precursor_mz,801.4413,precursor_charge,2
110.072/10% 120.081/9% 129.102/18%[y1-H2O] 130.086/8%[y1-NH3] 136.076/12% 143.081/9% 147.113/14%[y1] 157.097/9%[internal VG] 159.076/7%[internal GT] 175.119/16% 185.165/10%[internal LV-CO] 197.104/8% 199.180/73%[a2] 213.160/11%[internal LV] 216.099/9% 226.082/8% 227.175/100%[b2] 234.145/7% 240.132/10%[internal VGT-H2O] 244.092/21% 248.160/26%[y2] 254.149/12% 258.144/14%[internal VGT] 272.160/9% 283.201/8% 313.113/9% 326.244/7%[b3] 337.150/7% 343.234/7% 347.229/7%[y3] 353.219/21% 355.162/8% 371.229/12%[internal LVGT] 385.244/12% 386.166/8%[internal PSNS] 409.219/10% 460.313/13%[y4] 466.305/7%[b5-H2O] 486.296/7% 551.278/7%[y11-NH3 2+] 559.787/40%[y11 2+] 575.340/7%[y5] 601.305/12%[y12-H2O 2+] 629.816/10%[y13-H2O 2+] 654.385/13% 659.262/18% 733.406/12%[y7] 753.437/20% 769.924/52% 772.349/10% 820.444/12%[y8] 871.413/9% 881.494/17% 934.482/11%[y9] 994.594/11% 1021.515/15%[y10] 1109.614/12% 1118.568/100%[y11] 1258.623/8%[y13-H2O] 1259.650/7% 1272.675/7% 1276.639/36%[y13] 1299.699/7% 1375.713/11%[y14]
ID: ILVGTPSNSSADLVTK
Match probability: 0.99
PTMs: none | Molecular formula: C69H120N18O25 | Mass error: +0.5 ppm | Cleavages seen: 12 of 15 | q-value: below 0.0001 | Neutral mass: 1600.868 Da

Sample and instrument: Sample: Drosophila melanogaster. Digestion of the proteins employed trypsin. The peptide ions were fragmented by HCD; the mass spectrometer was Q Exactive.